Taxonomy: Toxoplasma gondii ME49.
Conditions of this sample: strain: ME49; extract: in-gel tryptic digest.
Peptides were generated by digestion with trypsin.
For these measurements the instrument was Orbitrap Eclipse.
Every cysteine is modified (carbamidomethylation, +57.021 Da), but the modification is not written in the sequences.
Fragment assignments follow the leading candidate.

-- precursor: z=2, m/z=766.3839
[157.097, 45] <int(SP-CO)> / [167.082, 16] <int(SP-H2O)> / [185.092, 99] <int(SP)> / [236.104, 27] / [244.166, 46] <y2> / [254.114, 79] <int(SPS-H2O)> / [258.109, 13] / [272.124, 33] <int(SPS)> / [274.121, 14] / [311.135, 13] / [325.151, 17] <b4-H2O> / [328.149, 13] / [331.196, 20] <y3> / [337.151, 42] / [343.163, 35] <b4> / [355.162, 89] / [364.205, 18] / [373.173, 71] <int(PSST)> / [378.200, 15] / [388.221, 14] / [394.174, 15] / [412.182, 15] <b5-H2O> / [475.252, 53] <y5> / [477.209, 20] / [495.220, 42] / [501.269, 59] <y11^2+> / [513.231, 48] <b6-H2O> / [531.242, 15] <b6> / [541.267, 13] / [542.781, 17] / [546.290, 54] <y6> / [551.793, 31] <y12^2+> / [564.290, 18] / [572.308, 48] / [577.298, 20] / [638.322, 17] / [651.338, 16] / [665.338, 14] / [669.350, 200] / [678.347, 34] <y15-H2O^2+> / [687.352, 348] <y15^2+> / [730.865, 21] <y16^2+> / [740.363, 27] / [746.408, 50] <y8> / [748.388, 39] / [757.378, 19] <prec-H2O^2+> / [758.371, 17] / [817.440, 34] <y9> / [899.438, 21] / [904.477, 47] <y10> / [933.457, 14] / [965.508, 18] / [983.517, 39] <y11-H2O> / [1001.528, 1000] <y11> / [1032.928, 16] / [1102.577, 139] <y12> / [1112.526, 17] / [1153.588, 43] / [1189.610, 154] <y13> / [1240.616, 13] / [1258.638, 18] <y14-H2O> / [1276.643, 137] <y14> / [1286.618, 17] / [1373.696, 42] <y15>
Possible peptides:
  ASPSSTPSASLAGSSPK | 99%
PTMs: none
Mass error: +0.4 ppm
Backbone bonds with an ion: 13 of 16
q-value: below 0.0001
Organism: Toxoplasma gondii
Neutral mass: 1530.753 Da